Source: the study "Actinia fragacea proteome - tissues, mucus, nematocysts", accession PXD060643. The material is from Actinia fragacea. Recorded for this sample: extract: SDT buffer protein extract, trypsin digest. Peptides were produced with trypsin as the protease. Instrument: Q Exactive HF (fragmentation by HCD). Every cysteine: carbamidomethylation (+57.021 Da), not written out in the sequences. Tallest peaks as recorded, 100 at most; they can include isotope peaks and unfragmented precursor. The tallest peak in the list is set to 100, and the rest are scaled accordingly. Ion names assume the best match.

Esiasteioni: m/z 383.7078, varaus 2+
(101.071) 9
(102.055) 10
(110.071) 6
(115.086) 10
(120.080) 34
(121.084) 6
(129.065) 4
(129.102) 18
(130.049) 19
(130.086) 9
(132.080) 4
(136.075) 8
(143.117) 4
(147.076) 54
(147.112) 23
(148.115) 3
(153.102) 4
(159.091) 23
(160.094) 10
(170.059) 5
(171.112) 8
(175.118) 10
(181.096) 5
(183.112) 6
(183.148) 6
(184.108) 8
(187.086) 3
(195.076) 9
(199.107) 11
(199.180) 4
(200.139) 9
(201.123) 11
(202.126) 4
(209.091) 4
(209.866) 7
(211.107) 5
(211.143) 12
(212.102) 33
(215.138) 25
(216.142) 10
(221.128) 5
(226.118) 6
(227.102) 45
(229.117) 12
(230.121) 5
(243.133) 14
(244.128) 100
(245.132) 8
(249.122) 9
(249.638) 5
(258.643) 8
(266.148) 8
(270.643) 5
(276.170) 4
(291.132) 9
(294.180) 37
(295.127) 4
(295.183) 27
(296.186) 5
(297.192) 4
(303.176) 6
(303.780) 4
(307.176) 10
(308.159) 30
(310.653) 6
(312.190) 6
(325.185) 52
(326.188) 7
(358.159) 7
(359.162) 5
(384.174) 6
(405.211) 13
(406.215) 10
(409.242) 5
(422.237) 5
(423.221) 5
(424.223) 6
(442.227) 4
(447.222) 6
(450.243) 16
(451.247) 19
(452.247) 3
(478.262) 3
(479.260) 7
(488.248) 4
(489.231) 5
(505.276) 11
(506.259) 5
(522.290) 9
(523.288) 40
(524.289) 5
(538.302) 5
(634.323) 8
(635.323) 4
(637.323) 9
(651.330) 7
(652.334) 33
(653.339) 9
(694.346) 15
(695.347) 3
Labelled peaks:
y1 +Q: 147.076
y2 +P: 244.128
y4 +PT: 442.227
b2 +NP: 212.102
b3 +L: 325.185
b4 +P: 422.237
b5 +T: 523.288
y1-H2O: 129.065
y1-NH3: 130.049
y2-H2O: 226.118
y2-NH3: 227.102
b2-NH3: 195.076
b3-H2O: 307.176
b3-NH3: 308.159
b4-NH3: 405.211
b5-H2O: 505.276
b5-NH3: 506.259
a2: 184.108
internal-LPT-H2O: 294.180
internal-LPT: 312.190
internal-PLPT: 409.242
imm Q: 101.071
y2 isotope: 245.132
b3 isotope: 326.188
b5 isotope: 524.289
Top hit: NPLPTPQ 0.95
Modifications: none; Chemical formula: C34H55N9O11; Precursor error: -1.4 ppm; Bonds covered: 5 of 6; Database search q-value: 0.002; Protein match: Microtubule-associated protein futsch-like (LOC116298974, A0A6P8ICI1); Location: 181-187; Measured neutral mass: 765.401 Da; Peptide ends: one end was not made by the enzyme